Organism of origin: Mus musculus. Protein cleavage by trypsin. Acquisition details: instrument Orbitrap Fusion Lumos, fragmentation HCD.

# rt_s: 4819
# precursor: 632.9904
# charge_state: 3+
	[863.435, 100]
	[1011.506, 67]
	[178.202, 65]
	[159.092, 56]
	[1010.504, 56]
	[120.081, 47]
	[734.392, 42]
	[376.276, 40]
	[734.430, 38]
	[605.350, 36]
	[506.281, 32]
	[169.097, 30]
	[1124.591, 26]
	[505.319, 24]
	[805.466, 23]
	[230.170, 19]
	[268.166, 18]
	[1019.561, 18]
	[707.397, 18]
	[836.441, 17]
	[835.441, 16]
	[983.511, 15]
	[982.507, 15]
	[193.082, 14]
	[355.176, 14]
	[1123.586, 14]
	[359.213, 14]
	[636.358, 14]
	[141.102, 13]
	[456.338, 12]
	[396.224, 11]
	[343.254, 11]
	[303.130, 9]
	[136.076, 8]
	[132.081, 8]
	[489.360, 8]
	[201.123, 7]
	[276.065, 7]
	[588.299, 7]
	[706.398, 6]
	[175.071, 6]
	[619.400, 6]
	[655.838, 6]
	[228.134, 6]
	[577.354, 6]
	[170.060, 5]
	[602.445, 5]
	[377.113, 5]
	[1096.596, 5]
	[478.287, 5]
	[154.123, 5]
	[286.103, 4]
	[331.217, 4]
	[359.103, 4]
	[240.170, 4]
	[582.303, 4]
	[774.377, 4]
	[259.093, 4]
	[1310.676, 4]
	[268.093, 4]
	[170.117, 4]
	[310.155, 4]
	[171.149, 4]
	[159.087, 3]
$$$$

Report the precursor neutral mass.
Multiplying (m/z − 1.00728) by 3 gives a neutral mass of 1895.949 Da.

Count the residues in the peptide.
14 residues.

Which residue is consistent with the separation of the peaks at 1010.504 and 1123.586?
Difference 113.082, in line with leucine or isoleucine (L/I) (residue mass 113.084).

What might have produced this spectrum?
(tmt)-EFVEEFIWPAVQSS
Estimated confidence: 99%

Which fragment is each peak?
| m/z | ion |
|---|---|
| 120.081 | imm(F) |
| 141.102 | internal PA-CO |
| 159.092 | imm(W) |
| 169.097 | internal PA |
| 175.071 | y2-H2O+ |
| 193.082 | y2+ |
| 228.134 | internal VQ |
| 230.170 | tag ion |
| 259.093 | internal EE |
| 268.166 | internal PAV |
| 303.130 | y3-H2O+ |
| 331.217 | a1+ |
| 355.176 | internal WPA |
| 359.213 | b1+ |
| 396.224 | internal PAVQ |
| 478.287 | a2+ |
| 506.281 | b2+ |
| 577.354 | a3+ |
| 588.299 | y6+ |
| 605.350 | b3+ |
| 706.398 | a4+ |
| 734.392 | b4+ |
| 774.377 | y7+ |
| 835.441 | a5+ |
| 836.441 | a5+ isotope |
| 863.435 | b5+ |
| 982.507 | a6+ |
| 983.511 | a6+ isotope |
| 1010.504 | b6+ |
| 1011.506 | b6+ isotope |
| 1123.586 | b7+ |

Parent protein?
Argininosuccinate synthase (Ass1, P16460), residues 67 to 80.

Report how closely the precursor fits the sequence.
Since the calculated m/z is 632.9909, the error works out to -0.8 ppm.

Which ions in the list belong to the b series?
b1, b2, b3, b4, b5, b6 and b7.